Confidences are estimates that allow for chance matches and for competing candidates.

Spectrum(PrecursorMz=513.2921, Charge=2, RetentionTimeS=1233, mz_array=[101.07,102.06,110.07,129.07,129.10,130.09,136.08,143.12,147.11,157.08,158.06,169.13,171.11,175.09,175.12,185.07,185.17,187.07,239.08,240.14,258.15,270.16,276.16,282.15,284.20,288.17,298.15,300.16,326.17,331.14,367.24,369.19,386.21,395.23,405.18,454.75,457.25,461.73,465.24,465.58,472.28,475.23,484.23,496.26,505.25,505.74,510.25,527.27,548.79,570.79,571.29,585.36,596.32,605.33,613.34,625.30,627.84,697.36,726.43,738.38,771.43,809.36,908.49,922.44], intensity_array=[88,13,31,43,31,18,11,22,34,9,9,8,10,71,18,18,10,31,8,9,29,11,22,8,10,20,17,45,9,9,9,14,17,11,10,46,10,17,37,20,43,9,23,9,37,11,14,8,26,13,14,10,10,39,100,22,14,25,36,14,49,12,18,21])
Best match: EGLLVGAPNR - very strong, 99%
Explained intensity: 22%; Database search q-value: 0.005; Protein: FCD domain-containing protein (GFC01_00330, A0A6N7IL96); Position in protein: 61-70
What each peak is: 175.12 = y(1); 386.21 = y(3); 457.25 = y(4); 613.34 = y(6); 726.43 = y(7); 187.07 = b(2); 300.16 = b(3); 369.19 = y(3)-17; 596.32 = y(6)-17; 282.15 = b(3)-18; 395.23 = b(4)-18; 102.06 = a(1); 284.20 = internal GLL

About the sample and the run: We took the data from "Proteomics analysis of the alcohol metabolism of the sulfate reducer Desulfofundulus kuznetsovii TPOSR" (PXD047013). The sample under study is from Desulfofundulus sp. TPOSR. Recorded for this sample: strain: TPOSR (DSM 110707); genome: GCF_011393055.1; material: cells; treatment: lactate (20 mM) as electron donor; time: mid-exponential phase. Protease: trypsin. The peptide ions were fragmented by HCD; the mass spectrometer was Orbitrap Exploris 480.